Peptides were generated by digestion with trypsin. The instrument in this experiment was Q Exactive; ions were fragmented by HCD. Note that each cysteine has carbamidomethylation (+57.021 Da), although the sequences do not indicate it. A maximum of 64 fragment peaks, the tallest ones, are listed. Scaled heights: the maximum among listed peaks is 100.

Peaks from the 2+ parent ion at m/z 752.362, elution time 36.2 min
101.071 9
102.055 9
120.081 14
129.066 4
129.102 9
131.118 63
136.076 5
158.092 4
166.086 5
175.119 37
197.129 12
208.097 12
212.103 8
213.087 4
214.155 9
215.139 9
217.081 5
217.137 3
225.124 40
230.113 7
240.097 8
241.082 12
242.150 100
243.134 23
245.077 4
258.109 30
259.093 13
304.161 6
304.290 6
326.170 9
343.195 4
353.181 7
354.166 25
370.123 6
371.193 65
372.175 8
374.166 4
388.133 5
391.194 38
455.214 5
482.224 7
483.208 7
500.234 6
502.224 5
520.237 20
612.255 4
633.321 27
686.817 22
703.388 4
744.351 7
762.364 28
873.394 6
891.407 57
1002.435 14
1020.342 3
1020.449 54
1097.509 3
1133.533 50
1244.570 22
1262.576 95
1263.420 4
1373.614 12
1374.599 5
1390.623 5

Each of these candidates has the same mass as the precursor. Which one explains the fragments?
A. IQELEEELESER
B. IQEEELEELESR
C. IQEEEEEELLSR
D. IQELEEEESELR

Pick A, IQELEEELESER.

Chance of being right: 99%
Annotation: 101.071 (Q immonium) | 102.055 (E immonium) | 158.092 (y1-NH3) | 175.119 (y1) | 214.155 (a2) | 215.139 (int EL-CO) | 217.081 (int ES) | 225.124 (b2-NH3) | 230.113 (int QE-CO) | 240.097 (int QE-H2O) | 241.082 (int EE-H2O) | 242.150 (b2) | 243.134 (int EL) | 258.109 (int QE) | 259.093 (int EE) | 304.161 (y2) | 343.195 (a3) | 353.181 (b3-H2O) | 354.166 (b3-NH3) | 370.123 (int EEE-H2O) | 371.193 (b3) | 372.175 (int ELE) | 374.166 (y3-NH3) | 388.133 (int EEE) | 391.194 (y3) | 500.234 (int QELE) | 502.224 (y4-H2O) | 520.237 (y4) | 633.321 (y5) | 686.817 (y11-H2O 2+) | 744.351 (y6-H2O) | 762.364 (y6) | 873.394 (y7-H2O) | 891.407 (y7) | 1002.435 (y8-H2O) | 1020.449 (y8) | 1133.533 (y9) | 1244.570 (y10-H2O) | 1262.576 (y10) | 1373.614 (y11-NH3) | 1390.623 (y11)